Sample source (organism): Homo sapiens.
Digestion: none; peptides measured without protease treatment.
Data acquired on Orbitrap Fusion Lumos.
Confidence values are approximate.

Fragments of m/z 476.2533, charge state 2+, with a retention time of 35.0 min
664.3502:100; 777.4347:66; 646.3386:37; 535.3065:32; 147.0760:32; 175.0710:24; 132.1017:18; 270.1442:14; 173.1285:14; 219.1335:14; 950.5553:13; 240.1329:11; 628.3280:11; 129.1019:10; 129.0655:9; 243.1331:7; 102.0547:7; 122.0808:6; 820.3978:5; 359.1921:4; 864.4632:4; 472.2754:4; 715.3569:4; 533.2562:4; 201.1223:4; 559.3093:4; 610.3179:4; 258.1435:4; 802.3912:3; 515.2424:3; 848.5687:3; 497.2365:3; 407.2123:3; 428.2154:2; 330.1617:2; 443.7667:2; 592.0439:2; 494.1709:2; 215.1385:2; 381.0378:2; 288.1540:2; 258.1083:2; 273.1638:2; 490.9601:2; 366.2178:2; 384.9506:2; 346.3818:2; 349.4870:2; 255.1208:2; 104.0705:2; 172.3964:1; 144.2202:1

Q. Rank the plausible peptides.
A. SSIEKTSSL (0.99)

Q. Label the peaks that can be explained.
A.
102.05  imm E
132.10  y1
147.08  a2
175.07  b2
201.12  y2-H2O
215.14  internal IE-CO
219.13  y2
240.13  internal EK-H2O
243.13  internal IE
258.14  internal EK
270.14  b3-H2O
288.15  b3
359.19  internal EKT
407.21  y4
472.28  internal IEKT
535.31  y5
628.33  b6-H2O
646.34  b6
664.35  y6
715.36  b7-H2O
777.43  y7
802.39  b8-H2O
820.40  b8
864.46  y8